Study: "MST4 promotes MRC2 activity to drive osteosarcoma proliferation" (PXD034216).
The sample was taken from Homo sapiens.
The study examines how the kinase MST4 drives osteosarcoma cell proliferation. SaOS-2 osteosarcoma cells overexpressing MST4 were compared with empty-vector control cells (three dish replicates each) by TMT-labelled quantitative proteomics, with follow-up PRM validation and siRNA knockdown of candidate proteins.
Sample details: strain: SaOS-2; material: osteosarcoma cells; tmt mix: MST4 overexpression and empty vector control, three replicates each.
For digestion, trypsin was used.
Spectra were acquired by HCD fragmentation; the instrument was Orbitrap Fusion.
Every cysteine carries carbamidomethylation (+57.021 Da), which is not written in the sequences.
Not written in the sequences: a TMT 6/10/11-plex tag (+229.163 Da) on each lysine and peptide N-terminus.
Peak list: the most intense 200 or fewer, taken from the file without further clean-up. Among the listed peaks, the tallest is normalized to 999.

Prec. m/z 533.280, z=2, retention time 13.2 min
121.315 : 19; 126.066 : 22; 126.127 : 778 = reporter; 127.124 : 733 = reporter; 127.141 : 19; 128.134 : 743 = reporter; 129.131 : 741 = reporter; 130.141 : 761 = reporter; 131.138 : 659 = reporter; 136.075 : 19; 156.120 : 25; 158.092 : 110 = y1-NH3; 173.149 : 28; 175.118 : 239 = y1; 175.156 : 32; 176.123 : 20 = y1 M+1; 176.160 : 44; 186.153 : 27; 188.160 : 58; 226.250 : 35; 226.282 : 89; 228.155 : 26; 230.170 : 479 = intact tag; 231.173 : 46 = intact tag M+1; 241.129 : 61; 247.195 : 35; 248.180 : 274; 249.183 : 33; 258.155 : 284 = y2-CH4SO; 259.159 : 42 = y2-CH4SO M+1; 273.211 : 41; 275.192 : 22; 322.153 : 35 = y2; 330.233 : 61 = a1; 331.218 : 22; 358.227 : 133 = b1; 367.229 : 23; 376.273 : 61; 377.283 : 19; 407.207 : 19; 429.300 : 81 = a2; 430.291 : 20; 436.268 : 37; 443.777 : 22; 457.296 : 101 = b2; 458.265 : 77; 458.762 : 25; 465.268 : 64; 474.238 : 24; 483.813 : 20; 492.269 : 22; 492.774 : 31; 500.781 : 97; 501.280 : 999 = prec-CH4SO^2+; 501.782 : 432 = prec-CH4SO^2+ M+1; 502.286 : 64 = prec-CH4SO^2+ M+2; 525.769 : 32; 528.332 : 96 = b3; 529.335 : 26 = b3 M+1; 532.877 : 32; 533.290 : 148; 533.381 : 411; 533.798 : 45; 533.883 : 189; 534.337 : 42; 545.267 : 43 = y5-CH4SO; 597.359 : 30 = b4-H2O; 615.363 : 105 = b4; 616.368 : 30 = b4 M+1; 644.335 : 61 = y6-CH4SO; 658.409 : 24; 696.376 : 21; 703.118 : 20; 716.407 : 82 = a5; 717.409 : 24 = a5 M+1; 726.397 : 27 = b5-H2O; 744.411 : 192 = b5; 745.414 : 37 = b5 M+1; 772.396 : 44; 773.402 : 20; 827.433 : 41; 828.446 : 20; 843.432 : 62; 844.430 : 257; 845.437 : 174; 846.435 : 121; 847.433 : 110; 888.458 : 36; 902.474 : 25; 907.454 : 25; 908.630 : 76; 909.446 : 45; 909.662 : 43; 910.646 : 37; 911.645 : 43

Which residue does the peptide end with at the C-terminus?
Arginine [R].

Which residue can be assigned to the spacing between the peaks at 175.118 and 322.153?
A difference of 147.035 is observed; it matches methionine (M) with oxidation, residue mass 147.035.

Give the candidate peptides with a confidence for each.
QVASEM[+15.9949]R (secure, 99%)

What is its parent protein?
Death-associated protein kinase 3 (DAPK3, O43293), residues 426 to 432.

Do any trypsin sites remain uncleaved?
No missed cleavages.

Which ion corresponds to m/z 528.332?
The peak at m/z 528.332 is b3: the first 3 residues (QVA), charge 1+.